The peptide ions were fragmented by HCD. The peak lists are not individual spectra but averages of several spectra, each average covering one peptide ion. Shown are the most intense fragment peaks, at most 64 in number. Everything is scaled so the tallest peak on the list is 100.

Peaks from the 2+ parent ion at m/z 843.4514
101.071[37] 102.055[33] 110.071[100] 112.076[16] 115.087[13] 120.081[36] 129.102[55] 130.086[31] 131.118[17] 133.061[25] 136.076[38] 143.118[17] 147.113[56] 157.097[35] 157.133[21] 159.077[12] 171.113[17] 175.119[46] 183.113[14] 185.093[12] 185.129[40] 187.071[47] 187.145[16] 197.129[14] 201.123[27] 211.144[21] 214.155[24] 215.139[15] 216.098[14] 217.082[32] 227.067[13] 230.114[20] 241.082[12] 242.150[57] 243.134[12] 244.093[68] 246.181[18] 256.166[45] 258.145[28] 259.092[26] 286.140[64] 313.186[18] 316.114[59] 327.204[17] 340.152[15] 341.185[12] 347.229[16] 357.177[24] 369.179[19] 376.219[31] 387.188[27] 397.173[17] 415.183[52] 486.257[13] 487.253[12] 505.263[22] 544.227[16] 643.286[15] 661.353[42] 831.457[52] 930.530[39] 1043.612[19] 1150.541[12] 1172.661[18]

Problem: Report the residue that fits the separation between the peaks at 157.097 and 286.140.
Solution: Difference 129.043, in line with glutamate (E) (residue mass 129.043).

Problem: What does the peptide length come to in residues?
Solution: Its length is 15 residues.

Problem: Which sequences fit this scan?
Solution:
1) VGEEVEIVGIK[Formyl]ETQK (confident, 99%)

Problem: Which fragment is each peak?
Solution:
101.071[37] [Imm-Q] 102.055[33] [Imm-E] 110.071[100] [n/a] 112.076[16] [n/a] 115.087[13] [n/a] 120.081[36] [n/a] 129.102[55] [a2] 130.086[31] [y1-NH3] 131.118[17] [n/a] 133.061[25] [n/a] 136.076[38] [n/a] 143.118[17] [n/a] 147.113[56] [y1] 157.097[35] [b2] 157.133[21] [n/a] 159.077[12] [n/a] 171.113[17] [n/a] 175.119[46] [n/a] 183.113[14] [n/a] 185.093[12] [n/a] 185.129[40] [n/a] 187.071[47] [n/a] 187.145[16] [n/a] 197.129[14] [n/a] 201.123[27] [n/a] 211.144[21] [n/a] 214.155[24] [n/a] 215.139[15] [n/a] 216.098[14] [n/a] 217.082[32] [n/a] 227.067[13] [n/a] 230.114[20] [n/a] 241.082[12] [n/a] 242.150[57] [n/a] 243.134[12] [n/a] 244.093[68] [n/a] 246.181[18] [n/a] 256.166[45] [n/a] 258.145[28] [a3] 259.092[26] [n/a] 286.140[64] [b3] 313.186[18] [n/a] 316.114[59] [int(GEE)] 327.204[17] [int(GIK[Formyl])] 340.152[15] [n/a] 341.185[12] [n/a] 347.229[16] [n/a] 357.177[24] [n/a] 369.179[19] [n/a] 376.219[31] [y3] 387.188[27] [a4] 397.173[17] [b4-H2O] 415.183[52] [b4] 486.257[13] [n/a] 487.253[12] [y4-H2O] 505.263[22] [y4] 544.227[16] [n/a] 643.286[15] [n/a] 661.353[42] [y5] 831.457[52] [y7] 930.530[39] [y8] 1043.612[19] [y9] 1150.541[12] [n/a] 1172.661[18] [y10]